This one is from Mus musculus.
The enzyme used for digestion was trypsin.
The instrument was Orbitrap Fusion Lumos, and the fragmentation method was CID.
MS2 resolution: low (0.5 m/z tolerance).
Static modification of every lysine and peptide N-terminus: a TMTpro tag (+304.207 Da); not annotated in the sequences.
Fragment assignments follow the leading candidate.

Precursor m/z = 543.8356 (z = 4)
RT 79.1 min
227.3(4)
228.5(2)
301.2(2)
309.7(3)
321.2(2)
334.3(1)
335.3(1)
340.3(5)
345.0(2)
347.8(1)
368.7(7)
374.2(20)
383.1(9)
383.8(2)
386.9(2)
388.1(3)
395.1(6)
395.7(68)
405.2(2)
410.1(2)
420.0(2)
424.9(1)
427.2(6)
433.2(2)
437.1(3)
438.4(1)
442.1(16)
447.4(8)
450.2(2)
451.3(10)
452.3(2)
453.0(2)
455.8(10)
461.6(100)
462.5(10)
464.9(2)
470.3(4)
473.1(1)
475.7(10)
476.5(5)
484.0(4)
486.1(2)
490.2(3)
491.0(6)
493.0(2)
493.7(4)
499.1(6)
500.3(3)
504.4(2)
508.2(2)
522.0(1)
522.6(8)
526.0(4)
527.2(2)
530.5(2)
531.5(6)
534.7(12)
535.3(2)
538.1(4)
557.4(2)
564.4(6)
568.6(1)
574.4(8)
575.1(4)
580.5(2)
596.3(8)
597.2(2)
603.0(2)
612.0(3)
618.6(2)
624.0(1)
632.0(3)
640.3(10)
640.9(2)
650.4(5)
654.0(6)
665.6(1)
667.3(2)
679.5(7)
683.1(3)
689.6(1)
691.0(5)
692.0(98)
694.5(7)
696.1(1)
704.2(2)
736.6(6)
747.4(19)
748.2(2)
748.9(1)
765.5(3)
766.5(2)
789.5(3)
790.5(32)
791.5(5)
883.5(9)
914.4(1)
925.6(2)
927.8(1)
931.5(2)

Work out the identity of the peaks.
451.3 [y1], 564.4 [y2], 790.5 [y4], 395.7 [y4 2+], 612.0 [y5 2+], 640.3 [y6 2+], 694.5 [b3], 765.5 [b4], 383.1 [b4 2+], 475.7 [b6 2+], 692.0 [b7 2+], 747.4 [b4-H2O], 452.3 [y1 isotope], 748.2 [b4-H2O isotope], 791.5 [y4 isotope]

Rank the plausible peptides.
* LFEAQGKPELK (prob. 99%)

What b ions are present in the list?
b3, b4, b6 and b7.

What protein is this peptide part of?
p53 and DNA damage-regulated protein 1 (Pdrg1, P59048), residues 102 to 112.